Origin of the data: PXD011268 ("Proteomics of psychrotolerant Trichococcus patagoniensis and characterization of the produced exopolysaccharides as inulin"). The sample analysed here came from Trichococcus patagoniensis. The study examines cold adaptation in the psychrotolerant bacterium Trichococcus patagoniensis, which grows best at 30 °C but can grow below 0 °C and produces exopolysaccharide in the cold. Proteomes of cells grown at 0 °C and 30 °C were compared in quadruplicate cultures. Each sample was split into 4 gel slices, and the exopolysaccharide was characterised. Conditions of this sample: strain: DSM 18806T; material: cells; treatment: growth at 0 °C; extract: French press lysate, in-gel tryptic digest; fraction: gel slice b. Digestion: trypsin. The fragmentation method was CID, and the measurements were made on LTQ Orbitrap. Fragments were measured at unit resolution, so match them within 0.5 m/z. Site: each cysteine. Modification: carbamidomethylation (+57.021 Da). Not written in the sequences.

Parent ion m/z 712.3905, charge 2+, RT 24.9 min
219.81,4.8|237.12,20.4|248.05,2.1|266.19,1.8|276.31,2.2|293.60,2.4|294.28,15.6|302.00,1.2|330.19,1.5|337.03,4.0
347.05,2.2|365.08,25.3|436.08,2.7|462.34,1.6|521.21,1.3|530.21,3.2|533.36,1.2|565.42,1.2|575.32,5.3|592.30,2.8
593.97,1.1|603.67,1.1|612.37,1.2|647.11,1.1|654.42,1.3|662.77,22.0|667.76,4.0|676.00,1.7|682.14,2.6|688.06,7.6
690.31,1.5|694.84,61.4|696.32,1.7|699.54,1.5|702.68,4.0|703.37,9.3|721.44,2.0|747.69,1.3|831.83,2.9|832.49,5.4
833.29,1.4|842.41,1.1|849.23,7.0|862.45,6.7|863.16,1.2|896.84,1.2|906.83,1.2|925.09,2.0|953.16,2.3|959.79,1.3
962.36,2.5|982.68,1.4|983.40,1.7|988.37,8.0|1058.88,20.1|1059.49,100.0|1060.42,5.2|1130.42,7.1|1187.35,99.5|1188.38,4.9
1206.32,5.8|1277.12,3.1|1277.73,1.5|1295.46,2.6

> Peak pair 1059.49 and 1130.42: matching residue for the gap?
That is a gap of 70.93, so it matches alanine (A) (residue mass 71.04).

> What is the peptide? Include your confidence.
VHGAPLGAEGVAFAK
Est. probability: 99%
Not ruled out: none found

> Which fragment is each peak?
436.08	y4
592.30	y6
721.44	y7
849.23	y9
962.36	y10
1059.49	y11
1130.42	y12
1187.35	y13
662.77	y14(2+)
237.12	b2
294.28	b3
988.37	b11
337.03	a4
365.08	y3 or b4
1060.42	y11 iso1

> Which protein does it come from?
Transketolase (C8U37_11523, A0A2T5IGH8), residues 264 to 278 (shared; other genes: 1).

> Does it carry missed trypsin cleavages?
None were missed.

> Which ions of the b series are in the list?
b2, b3 and b11.